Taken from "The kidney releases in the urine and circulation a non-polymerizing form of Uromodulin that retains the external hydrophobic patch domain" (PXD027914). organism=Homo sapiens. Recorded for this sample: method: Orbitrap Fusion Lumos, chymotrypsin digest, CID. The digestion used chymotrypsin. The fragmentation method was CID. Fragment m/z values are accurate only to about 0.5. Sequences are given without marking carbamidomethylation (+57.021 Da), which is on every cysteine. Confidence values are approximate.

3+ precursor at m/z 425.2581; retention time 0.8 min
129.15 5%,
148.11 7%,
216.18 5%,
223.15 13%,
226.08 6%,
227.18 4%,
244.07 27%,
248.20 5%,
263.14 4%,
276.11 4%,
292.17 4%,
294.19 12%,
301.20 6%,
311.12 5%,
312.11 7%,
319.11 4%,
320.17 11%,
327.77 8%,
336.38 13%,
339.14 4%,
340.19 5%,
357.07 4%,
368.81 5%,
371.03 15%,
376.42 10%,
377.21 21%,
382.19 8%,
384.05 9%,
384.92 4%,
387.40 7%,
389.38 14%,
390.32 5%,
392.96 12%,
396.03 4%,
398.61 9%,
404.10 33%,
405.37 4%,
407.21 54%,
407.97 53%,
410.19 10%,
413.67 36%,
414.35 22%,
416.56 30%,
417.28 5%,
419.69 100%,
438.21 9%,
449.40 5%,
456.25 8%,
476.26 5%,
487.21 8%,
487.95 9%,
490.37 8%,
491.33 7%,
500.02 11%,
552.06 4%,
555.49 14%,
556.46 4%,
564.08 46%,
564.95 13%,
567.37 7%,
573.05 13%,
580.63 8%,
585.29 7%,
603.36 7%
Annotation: 148.11: y1, 276.11: y2, 377.21: y3, 490.37: y4, 603.36: y5, 410.19: y7^2+, 487.95: y8^2+, 580.63: y10^2+, 456.25: b4, 336.38: b6^2+, 392.96: b7^2+, 500.02: b9^2+, 564.08: b10^2+, 438.21: b4-18, 419.69: precursor-18^3+
Shortlist:
#1 NGKRSKIITKE (99%)
PTMs: none
Molecular formula: C54H100N18O17
Calculated mass: 1272.7514 Da
Bond coverage: 8 of 10
From protein: Pro-epidermal growth factor (EGF, P01133)
Residues: 585-595
Organism: Homo sapiens